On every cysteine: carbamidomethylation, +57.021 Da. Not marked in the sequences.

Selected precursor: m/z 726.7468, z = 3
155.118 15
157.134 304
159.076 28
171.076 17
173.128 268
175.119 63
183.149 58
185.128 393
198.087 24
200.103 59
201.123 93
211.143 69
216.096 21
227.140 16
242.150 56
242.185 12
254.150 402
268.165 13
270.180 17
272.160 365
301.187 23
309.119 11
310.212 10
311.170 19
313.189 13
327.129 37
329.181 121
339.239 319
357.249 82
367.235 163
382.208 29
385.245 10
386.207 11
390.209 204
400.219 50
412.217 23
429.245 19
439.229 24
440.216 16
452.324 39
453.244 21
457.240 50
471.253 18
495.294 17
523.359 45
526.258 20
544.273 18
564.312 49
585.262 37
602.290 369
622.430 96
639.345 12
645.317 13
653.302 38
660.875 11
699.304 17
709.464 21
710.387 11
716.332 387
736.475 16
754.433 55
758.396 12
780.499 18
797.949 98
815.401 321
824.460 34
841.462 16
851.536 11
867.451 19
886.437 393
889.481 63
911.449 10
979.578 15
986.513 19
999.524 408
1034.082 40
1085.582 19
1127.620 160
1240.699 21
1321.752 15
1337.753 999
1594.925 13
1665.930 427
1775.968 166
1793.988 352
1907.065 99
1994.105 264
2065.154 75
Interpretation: IASIQASGLPLKLAVNPDTNR
P(correct): 99%
Modifications: none
Precursor mass error: +0.8 ppm
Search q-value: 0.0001
Protein match: 40-residue YVTN family beta-propeller repeat protein (NVIE_012200, A0A060HIV7)
Location: 89-109
Neutral mass: 2177.219 Da
Residues the ladder does not order: G8-L9, P17-D18, T19-N20
Annotation: 175.119: y1, 390.209: y3, 602.290: y5, 716.332: y6, 815.401: y7, 886.437: y8, 999.524: y9, 1127.620: y10, 564.312: y10++, 1240.699: y11, 1337.753: y12, 754.433: y14++, 797.949: y15++, 1665.930: y16, 1793.988: y17, 1907.065: y18, 1994.105: y19, 2065.154: y20, 185.128: b2, 272.160: b3, 385.245: b4, 585.262: y5-NH3, 699.304: y6-NH3, 1775.968: y17-H2O, 254.150: b3-H2O, 367.235: b4-H2O, 495.294: b5-H2O, 710.387: b8-H2O, 157.134: a2, 357.249: a4, 159.076: internal AS, 173.128: internal SI-CO, 183.149: internal LP-CO, 198.087: internal TN-H2O, 200.103: internal QA, 201.123: internal SI, 211.143: internal LP, 216.096: internal TN, 242.150: internal IQ, 242.185: internal LK, 268.165: internal GLP, 311.170: internal VNP, 313.189: internal IQA, 327.129: internal NPD, 329.181: internal SIQ, 339.239: internal PLK, 382.208: internal AVNP, 400.219: internal ASIQ, 452.324: internal LPLK, 523.359: internal PLKLA, 622.430: internal PLKLAV

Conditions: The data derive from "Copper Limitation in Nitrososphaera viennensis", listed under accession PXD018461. Species: Nitrososphaera viennensis EN76. The sample: strain: EN76; material: cells; treatment: copper limitation (TETA chelator); time: 13 days; extract: TRIzol protein extract. Digestion protease: trypsin. What were the spectra measured on? Q Exactive Plus. The peak lists were processed by MaxQuant, which moves fragments of known charge to their 1+ m/z.